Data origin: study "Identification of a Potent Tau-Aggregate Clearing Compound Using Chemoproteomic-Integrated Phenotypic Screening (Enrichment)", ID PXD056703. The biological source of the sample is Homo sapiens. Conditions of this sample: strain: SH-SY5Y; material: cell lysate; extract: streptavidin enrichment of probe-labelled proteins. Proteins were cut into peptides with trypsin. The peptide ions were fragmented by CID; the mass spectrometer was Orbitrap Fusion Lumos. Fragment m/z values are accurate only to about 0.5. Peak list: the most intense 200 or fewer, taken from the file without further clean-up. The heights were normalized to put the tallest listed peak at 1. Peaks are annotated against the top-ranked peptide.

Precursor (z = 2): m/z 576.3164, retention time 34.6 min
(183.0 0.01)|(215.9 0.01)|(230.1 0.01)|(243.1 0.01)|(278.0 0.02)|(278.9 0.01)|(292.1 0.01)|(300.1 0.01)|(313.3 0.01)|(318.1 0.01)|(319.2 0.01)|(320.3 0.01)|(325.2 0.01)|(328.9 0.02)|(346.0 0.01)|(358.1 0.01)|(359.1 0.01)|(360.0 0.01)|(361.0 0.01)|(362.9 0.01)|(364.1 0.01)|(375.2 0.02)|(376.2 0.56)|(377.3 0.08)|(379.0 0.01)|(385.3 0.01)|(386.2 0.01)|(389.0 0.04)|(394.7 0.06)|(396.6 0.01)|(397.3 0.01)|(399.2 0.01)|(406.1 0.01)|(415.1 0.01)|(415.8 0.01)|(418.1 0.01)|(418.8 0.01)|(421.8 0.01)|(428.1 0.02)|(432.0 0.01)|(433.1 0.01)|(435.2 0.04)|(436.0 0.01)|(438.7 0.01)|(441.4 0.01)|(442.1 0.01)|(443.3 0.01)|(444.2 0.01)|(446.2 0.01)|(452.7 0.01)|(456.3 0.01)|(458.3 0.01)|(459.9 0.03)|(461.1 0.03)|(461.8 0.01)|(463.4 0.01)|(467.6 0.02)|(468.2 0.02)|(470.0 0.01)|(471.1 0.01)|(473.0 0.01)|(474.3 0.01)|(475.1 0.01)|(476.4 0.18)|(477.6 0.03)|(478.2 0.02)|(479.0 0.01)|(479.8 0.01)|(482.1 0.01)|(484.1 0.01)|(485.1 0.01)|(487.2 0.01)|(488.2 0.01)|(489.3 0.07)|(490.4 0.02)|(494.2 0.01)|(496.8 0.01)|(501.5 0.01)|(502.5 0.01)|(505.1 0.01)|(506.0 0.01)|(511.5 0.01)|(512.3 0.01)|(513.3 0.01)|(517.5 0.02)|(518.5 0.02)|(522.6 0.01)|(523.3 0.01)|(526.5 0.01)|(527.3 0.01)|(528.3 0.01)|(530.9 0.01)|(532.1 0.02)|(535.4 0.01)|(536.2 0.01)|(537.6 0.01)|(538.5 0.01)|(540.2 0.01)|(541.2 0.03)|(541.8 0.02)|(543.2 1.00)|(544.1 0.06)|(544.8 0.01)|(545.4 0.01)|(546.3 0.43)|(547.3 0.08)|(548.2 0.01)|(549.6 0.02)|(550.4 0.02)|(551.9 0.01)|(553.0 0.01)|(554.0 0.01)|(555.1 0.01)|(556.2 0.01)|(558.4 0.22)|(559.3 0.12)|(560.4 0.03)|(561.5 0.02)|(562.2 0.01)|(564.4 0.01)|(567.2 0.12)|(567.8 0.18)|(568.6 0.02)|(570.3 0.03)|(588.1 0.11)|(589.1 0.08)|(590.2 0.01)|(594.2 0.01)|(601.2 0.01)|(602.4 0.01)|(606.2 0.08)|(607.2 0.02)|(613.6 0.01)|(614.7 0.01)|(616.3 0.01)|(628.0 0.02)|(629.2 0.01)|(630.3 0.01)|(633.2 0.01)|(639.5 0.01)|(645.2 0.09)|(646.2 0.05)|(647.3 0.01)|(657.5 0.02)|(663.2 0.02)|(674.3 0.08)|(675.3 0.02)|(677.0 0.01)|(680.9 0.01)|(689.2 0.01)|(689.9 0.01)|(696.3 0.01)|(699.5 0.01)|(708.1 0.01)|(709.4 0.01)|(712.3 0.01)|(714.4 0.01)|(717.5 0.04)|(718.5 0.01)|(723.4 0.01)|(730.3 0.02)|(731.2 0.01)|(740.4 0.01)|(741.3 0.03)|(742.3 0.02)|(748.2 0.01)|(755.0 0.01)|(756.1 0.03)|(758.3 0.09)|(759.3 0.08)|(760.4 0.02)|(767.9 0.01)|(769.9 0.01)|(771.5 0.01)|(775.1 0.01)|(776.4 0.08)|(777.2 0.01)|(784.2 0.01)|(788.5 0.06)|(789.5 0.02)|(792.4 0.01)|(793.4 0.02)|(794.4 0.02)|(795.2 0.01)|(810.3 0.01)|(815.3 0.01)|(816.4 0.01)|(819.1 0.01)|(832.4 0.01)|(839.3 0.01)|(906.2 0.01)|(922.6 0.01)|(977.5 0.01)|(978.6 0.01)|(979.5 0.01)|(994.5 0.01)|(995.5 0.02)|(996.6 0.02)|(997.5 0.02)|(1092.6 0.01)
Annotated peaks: 376.2 is y(1), 489.3 is y(2), 546.3 is y(3), 674.3 is y(4), 788.5 is y(5), 394.7 is y(5)^2, 476.4 is y(6)^2, 606.2 is b(5), 776.4 is b(7), 461.1 is b(4)-17, 588.1 is b(5)-18, 645.2 is b(6)-18, 758.3 is b(7)-18, 567.2 is parent-18^2, 377.3 is y(1) iso1, 490.4 is y(2) iso1, 547.3 is y(3) iso1, 607.2 is b(5) iso1, 675.3 is y(4) iso1, 777.2 is b(7) iso1, 789.5 is y(5) iso1
Candidates:
- EAYNQGLK[TMT6plex] | near certain, 99%
Mods: a TMT 6/10/11-plex tag on K8 | Theoretical neutral mass: 1150.6185 Da | Bond coverage: 6 of 7 | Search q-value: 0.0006 | Species: Homo sapiens | Stretches of unproven order: E1-A2